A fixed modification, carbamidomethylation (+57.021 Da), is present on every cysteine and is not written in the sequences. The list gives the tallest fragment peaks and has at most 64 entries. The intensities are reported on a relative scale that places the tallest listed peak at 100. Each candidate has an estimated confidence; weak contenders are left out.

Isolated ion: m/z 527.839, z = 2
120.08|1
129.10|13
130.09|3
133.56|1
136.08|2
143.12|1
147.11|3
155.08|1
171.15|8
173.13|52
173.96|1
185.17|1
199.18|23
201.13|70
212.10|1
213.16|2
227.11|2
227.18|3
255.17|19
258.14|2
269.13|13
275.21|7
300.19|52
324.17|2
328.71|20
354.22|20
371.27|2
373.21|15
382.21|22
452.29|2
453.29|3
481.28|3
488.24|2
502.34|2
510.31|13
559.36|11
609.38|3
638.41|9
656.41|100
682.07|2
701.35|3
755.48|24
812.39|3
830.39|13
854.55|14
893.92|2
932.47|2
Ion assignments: 147.11: y1 +K, 275.21: y2 +K, 502.34: y5 +GGI, 559.36: y6 +G, 656.41: y7 +P, 328.71: y7++, 755.48: y8 +V, 854.55: y9 +V, 201.13: b2 +SL, 300.19: b3 +V, 129.10: y1-H2O, 130.09: y1-NH3, 371.27: y3-NH3, 173.13: a2, 155.08: int. PG, 185.17: int. LV-CO, 212.10: int. PGG, 213.16: int. LV, 269.13: int. PGGG, 382.21: int. PGGGI, 510.31: int. PGGGIK
Top hit: SLVVPGGGIKK
Assignment confidence: 99%
Mods: none | Elemental formula: C48H87N13O13 | Calculated mass: 1053.6546 Da | Explained intensity: 74% | Backbone bonds with an ion: 7 of 10 | Taxon: Homo sapiens | Neutral mass: 1053.663 Da | Order not fixed by the main ion series: S1-L2, G7-I9

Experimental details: The sample analysed here came from Homo sapiens. For these spectra the fragmentation method was HCD.